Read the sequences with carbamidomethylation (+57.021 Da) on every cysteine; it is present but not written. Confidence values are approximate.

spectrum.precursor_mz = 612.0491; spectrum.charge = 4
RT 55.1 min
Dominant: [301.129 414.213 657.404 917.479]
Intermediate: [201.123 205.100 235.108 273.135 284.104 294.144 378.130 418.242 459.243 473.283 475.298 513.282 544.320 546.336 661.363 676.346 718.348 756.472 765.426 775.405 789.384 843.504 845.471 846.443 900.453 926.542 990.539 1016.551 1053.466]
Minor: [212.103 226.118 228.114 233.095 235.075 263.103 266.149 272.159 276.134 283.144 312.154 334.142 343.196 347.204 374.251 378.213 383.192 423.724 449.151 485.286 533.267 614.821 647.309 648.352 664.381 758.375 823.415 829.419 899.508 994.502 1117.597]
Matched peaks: 374.251 -> y_3 | 475.298 -> y_4 | 546.336 -> y_5 | 661.363 -> y_6 | 775.405 -> y_7 | 846.443 -> y_8 | 423.724 -> y_8^2 | 917.479 -> y_9 | 459.243 -> y_9^2 | 1016.551 -> y_10 | 1117.597 -> y_11 | 301.129 -> b_2 | 414.213 -> b_3 | 513.282 -> b_4 | 676.346 -> b_5 | 823.415 -> b_6 | 1053.466 -> b_8 | 758.375 -> y_7-NH3 | 829.419 -> y_8-NH3 | 900.453 -> y_9-NH3 | 614.821 -> y_12-NH3^2 | 273.135 -> a_2 | 485.286 -> a_4 | 648.352 -> a_5 | 201.123 -> internal-TV | 235.108 -> internal-FD-CO | 263.103 -> internal-FD | 272.159 -> internal-TVA | 276.134 -> internal-FQ | 343.196 -> internal-TVAA | 378.130 -> internal-FDD
Call: YHIVYFDDFQTVAANDATARK (confidence 0.99)
Molecular formula: C111H161N29O34 | Precursor error: -3.6 ppm | Backbone bonds with an ion: 15 of 20 | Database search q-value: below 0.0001 | Protein's organism: Leishmania mexicana | Measured neutral mass: 2444.167 Da
Probable co-eluting peptide: TMM[+15.9949]SVLANALR (2+, m/z 611.81): 233.095 -> b_2 | 473.283 -> y_4 | 544.320 -> y_5 | 657.404 -> y_6 | 756.472 -> y_7 | 843.504 -> y_8 | 990.539 -> y_9

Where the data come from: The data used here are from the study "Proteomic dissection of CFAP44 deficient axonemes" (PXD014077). Sample origin: Leishmania mexicana MHOM/GT/2001/U1103. The study asks how loss of the axonemal protein CFAP44 changes the protein composition of the Leishmania mexicana flagellar axoneme. Flagellar skeletons were purified from CFAP44 knockout promastigotes and the parental Cas9 T7 line and compared by label-free quantitative proteomics. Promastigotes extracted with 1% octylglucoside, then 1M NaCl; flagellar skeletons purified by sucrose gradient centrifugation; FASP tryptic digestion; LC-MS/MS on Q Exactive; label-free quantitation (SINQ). Sample details: strain: MHOM/GT/2001/U1103 Cas9 T7; material: flagellar skeletons (axonemes) of promastigotes; genotype: parental (Cas9 T7); extract: detergent- and salt-insoluble flagellar skeleton fraction. The proteins were cleaved with trypsin. These are HCD spectra acquired on Q Exactive.